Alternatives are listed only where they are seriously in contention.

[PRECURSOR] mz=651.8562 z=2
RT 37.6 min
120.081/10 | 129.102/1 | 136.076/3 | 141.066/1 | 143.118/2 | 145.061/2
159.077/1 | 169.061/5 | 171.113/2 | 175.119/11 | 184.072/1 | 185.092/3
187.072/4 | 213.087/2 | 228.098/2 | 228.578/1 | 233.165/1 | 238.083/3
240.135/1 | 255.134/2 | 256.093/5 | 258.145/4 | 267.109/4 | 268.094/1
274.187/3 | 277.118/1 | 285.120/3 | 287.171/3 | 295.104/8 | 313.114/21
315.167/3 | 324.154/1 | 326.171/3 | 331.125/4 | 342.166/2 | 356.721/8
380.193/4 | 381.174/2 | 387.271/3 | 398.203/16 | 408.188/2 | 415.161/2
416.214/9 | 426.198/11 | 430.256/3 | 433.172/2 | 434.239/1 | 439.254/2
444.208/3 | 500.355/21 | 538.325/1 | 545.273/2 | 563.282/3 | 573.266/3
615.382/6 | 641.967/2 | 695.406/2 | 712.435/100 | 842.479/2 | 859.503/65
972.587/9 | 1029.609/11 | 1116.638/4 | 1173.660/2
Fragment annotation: y1 +R 175.119 | y2 +V 274.187 | y3 +L 387.271 | y4 +L 500.355 | y5 +D 615.382 | y6 +P 712.435 | y6++ 356.721 | y7 +F 859.503 | y7++ 430.256 | y8 +L 972.587 | y9 +G 1029.609 | y10 +S 1116.638 | y11 +G 1173.660 | b2 +EG 187.072 | b4 +SG 331.125 | b5 +L 444.208 | y6-NH3 695.406 | y7-NH3 842.479 | b2-H2O 169.061 | b3-H2O 256.093 | b4-H2O 313.114 | b5-H2O 426.198 | b6-H2O 573.266 | a2 159.077 | a5 416.214 | internal GL-CO 143.118 | internal GS 145.061 | internal GL 171.113 | internal PD-CO 185.092 | internal PD 213.087 | internal SGL-H2O 240.135 | internal SGL 258.145 | internal GSGL 315.167 | internal PDL 326.171 | internal PDLL 439.254 | internal PDLLV 538.325 | imm(F) 120.081
Proposed sequence: EGSGLFPDLLVR
Certainty: very strong, 99%
Chemical formula: C59H95N15O18
Backbone bonds with an ion: 11 of 11
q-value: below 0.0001
Neutral mass: 1301.698 Da
Residues whose order the peaks leave open: none

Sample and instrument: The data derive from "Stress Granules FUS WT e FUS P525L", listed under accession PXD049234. Source species: Homo sapiens. The study characterises the protein content of stress granules in a neural human cell model carrying wild-type FUS or the ALS-linked FUS P525L mutant. Stress granules induced by arsenite were immunoprecipitated through GFP-tagged G3BP1, with beads-only controls, in triplicate. Experimental condition: material: stress granule immunoprecipitate; genotype: FUS P525L; treatment: anti-GFP pull-down (GFP-G3BP1); stress: sodium arsenite 0.5 mM. Protease: trypsin. Instrument: Orbitrap Exploris 480, HCD.